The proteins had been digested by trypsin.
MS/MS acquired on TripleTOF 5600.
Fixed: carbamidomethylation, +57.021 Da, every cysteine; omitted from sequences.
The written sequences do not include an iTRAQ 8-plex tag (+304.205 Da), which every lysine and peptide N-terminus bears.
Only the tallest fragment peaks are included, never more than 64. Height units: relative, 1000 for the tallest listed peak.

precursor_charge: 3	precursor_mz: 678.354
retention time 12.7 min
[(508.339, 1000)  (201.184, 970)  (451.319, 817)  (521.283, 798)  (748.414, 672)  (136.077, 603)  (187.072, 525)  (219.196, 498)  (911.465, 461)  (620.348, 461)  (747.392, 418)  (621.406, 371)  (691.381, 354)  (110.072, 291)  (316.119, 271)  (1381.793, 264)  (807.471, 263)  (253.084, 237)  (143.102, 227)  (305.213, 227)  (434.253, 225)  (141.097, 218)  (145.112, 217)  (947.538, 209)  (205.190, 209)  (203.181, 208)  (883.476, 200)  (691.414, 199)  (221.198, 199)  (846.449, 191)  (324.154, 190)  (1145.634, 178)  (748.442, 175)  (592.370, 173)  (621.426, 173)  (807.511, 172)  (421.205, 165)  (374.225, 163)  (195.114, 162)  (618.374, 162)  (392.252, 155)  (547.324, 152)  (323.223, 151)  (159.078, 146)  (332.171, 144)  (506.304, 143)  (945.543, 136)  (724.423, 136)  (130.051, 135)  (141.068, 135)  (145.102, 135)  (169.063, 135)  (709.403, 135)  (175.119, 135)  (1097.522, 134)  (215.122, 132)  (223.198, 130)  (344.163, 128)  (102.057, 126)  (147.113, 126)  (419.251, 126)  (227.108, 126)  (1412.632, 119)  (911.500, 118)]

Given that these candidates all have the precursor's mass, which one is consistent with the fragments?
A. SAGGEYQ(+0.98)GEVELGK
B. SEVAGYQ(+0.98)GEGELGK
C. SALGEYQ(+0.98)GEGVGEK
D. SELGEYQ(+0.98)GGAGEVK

Answer: B (SEVAGYQ(+0.98)GEGELGK). b and y ions matched: 5 for A, 11 for B, 2 for C and 4 for D.

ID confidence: 90%
Other possibilities: SEVAGYQGEGELGK at M+1 (prob. 5%)
What each peak is (best match): 136.077 -> imm. Y, 392.252 -> b1, 451.319 -> y1, 508.339 -> y2, 521.283 -> b2, 592.370 -> a3, 620.348 -> b3, 621.426 -> y3, 691.381 -> b4, 748.414 -> b5, 807.471 -> y5, 883.476 -> a6, 911.465 -> b6, 1097.522 -> b8, 1412.632 -> b11